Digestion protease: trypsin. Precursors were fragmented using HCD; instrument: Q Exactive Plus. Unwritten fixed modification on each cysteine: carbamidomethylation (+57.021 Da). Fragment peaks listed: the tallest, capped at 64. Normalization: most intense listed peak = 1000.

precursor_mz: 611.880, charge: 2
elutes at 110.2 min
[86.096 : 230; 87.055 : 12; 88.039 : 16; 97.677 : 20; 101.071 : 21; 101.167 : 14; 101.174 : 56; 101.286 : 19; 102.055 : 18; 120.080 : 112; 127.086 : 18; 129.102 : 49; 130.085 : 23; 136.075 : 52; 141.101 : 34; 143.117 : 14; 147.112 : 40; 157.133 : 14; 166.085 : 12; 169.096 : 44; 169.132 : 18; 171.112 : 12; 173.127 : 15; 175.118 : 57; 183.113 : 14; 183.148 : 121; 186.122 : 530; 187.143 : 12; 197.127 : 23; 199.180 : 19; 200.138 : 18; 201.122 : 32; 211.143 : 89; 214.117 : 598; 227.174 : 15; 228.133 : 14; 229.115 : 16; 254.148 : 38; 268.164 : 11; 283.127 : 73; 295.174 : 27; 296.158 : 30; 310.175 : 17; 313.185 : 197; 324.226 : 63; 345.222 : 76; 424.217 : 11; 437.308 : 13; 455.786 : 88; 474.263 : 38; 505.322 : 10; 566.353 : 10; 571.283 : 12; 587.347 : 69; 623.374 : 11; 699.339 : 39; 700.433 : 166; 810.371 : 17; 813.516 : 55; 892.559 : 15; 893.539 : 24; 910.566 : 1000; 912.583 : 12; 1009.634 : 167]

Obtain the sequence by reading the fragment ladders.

Precursor: m/z 611.880; charge: 2+; neutral mass: 1221.745 Da.

y-ion ladder, read starting at the C-terminus, from H2O plus a proton (19.018):
y1 175.118: +156.100 = R
y3 345.222: +170.104 = a gap that fits A + V, or G + L/I (order open)
y4 474.263: +129.041 = E
y5 587.347: +113.084 = L/I
y6 700.433: +113.086 = L/I
y7 813.516: +113.083 = L/I
y8 910.566: +97.050 = P
y9 1009.634: +99.068 = V
Delta (MH+ - last y): 213.12 = a gap that fits G + R, or N + V (order open)

b series, read from the N-terminus, beginning at a proton (1.007):
b2 214.117: +213.110 = a gap that fits G + R, or N + V (order open)
b3 313.185: +99.068 = V

Result: <213.110>VPLLLE<170.104>R, incomplete where a mass is shown. I and L are not distinguished.

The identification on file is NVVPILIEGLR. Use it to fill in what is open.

213.110 Da is NV, whose residues add up to 213.111.
170.104 Da is GL, whose residues add up to 170.106.
The peptide's calculated mass is 1221.745 Da.

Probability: 0.99
Peak assignments: 175.118 = y1; 345.222 = y3; 474.263 = y4; 587.347 = y5; 700.433 = y6; 813.516 = y7; 910.566 = y8; 455.786 = y8^2; 1009.634 = y9; 505.322 = y9^2; 214.117 = b2; 313.185 = b3; 892.559 = y8-18; 893.539 = y8-17; 295.174 = b3-18; 296.158 = b3-17; 87.055 = a1; 186.122 = a2; 143.117 = internal GL-28; 169.132 = internal VP-28; 171.112 = internal GL; 183.148 = internal PI-28; 197.127 = internal VP; 199.180 = internal IL-28; 211.143 = internal PI; 227.174 = internal IL; 324.226 = internal PIL; 437.308 = internal PILI; 566.353 = internal PILIE; 623.374 = internal PILIEG; 86.096 = L/I immonium; 102.055 = E immonium